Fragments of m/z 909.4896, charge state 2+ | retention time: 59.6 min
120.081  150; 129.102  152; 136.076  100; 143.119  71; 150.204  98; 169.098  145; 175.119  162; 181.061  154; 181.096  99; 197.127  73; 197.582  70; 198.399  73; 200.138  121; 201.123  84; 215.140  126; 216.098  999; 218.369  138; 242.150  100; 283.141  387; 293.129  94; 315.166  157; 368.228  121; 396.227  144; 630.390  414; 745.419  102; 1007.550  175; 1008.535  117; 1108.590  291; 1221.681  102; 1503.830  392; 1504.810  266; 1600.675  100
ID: SQVPANLTVYDIAGLTR
Posterior probability: 99%
Runners-up: -
Modifications: none; Formula: C80H132N22O26; Calculated monoisotopic mass: 1816.9683 Da; Share of listed intensity explained: 62%; Bonds covered: 8 of 16; Order not fixed by the main ion series: S1-Q2, P4-N6, V9-Y10, I12-T16
Ions assigned:
120.081  150 "unknown"; 129.102  152 "unknown"; 136.076  100 "imm(Y)"; 143.119  71 "unknown"; 150.204  98 "unknown"; 169.098  145 "PA internal"; 175.119  162 "y1+"; 181.061  154 "unknown"; 181.096  99 "unknown"; 197.127  73 "VP internal"; 197.582  70 "unknown"; 198.399  73 "unknown"; 200.138  121 "unknown"; 201.123  84 "TV internal"; 215.140  126 "LT internal"; 216.098  999 "b2+"; 218.369  138 "unknown"; 242.150  100 "IAG internal"; 283.141  387 "PAN internal"; 293.129  94 "unknown"; 315.166  157 "b3+"; 368.228  121 "unknown"; 396.227  144 "QVPA internal"; 630.390  414 "y6+"; 745.419  102 "y7+"; 1007.550  175 "y9+"; 1008.535  117 "unknown"; 1108.590  291 "y10+"; 1221.681  102 "y11+"; 1503.830  392 "unknown"; 1504.810  266 "unknown"; 1600.675  100 "unknown"

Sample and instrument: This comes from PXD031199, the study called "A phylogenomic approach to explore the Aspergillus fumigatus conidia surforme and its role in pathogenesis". Enzyme used for proteolysis: trypsin. Source instrument: Q Exactive HF.